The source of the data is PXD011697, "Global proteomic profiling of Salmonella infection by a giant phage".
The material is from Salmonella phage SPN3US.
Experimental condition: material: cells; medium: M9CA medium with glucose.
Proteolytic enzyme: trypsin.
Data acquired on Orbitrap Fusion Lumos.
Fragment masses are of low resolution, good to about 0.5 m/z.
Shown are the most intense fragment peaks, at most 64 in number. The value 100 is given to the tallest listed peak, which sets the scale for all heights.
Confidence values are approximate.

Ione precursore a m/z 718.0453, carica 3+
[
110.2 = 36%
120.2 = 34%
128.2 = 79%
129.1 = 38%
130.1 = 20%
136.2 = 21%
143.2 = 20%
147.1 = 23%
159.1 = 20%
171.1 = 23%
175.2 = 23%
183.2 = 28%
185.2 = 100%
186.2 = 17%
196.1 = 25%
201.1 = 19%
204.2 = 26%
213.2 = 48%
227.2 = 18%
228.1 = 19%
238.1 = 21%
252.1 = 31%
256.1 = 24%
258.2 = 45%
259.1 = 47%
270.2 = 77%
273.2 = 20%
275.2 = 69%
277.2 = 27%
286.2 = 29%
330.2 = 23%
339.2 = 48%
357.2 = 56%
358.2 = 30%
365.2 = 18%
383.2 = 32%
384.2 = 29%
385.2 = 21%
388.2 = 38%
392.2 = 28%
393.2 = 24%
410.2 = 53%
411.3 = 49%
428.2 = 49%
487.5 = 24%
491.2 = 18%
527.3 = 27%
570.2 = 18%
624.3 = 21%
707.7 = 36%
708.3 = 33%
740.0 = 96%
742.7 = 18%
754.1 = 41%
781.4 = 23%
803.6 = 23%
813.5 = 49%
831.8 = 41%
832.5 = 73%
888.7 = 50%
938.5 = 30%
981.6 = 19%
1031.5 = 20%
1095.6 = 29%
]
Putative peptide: (+42.01)-LNSAVFPSAQGGPLM(+15.99)HVIAGK
Certainty: 0.90
Mods: acetylation on the N-terminus and oxidation on M15
Chemical formula: C96H154N26O28S
Theoretical neutral mass: 2151.1147 Da
Precursor mass error: -0.3 ppm
Matched intensity: 39%
Bond coverage: 12 of 20
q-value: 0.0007
Assignments:
y1 147.1
y2 204.2
y3 275.2
y4 388.2
y6 624.3
y9 981.6
y11 1095.6
y15(2+) 740.0
y16(2+) 813.5
b2 270.2
b3 357.2
b4 428.2
b5 527.3
b2-18 252.1
b3-18 339.2
b4-18 410.2
a1 128.2
imm. H 110.2
imm. F 120.2